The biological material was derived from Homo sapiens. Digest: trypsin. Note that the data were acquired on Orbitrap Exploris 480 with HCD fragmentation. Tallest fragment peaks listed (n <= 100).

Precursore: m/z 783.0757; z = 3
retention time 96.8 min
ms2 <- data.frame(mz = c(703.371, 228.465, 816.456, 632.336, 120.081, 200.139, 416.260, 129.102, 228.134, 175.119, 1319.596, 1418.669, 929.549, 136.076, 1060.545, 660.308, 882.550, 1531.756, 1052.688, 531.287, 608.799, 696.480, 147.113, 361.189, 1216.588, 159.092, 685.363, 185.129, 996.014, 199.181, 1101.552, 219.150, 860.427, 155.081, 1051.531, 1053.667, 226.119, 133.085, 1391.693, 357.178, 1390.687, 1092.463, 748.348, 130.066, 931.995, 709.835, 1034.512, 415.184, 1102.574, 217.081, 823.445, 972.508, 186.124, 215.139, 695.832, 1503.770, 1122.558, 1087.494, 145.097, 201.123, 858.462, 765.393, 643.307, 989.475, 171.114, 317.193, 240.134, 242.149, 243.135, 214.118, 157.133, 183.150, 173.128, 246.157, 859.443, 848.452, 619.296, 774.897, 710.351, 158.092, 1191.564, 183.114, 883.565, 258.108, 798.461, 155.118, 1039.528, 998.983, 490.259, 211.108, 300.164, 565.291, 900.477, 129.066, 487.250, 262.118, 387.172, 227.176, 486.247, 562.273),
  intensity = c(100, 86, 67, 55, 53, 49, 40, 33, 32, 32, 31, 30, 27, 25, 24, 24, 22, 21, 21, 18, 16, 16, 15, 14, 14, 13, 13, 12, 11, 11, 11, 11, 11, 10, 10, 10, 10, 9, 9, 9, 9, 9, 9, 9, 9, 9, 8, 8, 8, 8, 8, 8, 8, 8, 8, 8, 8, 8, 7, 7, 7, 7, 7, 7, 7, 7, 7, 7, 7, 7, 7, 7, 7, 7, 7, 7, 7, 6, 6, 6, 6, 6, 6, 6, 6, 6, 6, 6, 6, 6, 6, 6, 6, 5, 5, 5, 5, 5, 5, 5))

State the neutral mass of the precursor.
Applying (m/z − 1.00728) × 3 yields 2346.205 Da.

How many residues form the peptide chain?
Peptide length = 21 residues.

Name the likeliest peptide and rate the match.
NLEQFARLEDCVLLATDVAAR
How sure: secure
Next best: -

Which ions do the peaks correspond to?
175.12 [y1] | 246.16 [y2] | 317.19 [y3] | 416.26 [y4] | 531.29 [y5] | 632.34 [y6] | 703.37 [y7] | 816.46 [y8] | 929.55 [y9] | 858.46 [y16^2+] | 932.00 [y17^2+] | 996.01 [y18^2+] | 1060.55 [y19^2+] | 228.13 [b2] | 357.18 [b3] | 859.44 [b7] | 972.51 [b8] | 1101.55 [b9] | 1216.59 [b10] | 608.80 [b10^2+] | 1319.60 [b11] | 660.31 [b11^2+] | 1418.67 [b12] | 709.84 [b12^2+] | 1531.76 [b13] | 1051.53 [b19^2+] | 158.09 [y1-NH3] | 300.16 [y3-NH3] | 685.36 [y7-H2O] | 798.46 [y8-H2O] | 211.11 [b2-NH3] | 200.14 [a2] | 157.13 [int LA-CO] | 171.11 [int VA] | 185.13 [int LA] | 199.18 [int LL-CO] | 215.14 [int LE-CO] | 217.08 [int TD] | 227.18 [int LL] | 242.15 [int VAA] | 243.14 [int LE] | 258.11 [int EQ] | 120.08 [imm(F)]

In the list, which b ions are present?
b2, b3, b7, b8, b9, b10, b11, b12, b13 and b19.

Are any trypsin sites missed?
Total missed: 1 (after R7).

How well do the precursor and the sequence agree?
Theory gives m/z 783.0740; the error is then +2.2 ppm.